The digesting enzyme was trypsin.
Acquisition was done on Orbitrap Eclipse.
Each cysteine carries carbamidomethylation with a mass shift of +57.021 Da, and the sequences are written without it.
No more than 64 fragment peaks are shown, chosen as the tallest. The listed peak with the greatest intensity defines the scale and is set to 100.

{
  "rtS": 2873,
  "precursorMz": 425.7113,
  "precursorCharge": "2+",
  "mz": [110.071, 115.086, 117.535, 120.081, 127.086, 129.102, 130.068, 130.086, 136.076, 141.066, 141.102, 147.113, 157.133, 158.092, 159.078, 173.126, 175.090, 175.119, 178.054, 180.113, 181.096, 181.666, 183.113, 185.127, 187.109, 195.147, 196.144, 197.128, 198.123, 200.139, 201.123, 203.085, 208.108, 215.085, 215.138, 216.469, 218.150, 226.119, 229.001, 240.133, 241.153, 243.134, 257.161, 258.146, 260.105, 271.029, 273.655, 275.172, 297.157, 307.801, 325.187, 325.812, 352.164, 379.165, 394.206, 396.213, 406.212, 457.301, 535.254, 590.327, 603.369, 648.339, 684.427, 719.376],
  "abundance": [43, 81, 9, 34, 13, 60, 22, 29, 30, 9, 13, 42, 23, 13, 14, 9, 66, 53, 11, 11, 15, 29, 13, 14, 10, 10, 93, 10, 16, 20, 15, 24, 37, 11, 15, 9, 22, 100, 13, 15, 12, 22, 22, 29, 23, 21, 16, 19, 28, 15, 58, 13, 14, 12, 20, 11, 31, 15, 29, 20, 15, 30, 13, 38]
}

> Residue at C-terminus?
K, that is, lysine.

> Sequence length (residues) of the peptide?
7 residues long.

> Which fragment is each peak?
147.11 [y1 +K], 275.17 [y2 +Q], 406.21 [y3 +M], 535.25 [y4 +E], 648.34 [y5 +L], 719.38 [y6 +A], 203.09 [b2 +MA], 129.10 [y1-H2O], 130.09 [y1-NH3], 257.16 [y2-H2O], 258.15 [y2-NH3], 175.09 [a2]

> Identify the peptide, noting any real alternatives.
MALEMQK, very high

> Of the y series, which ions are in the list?
y1, y2, y3, y4, y5 and y6.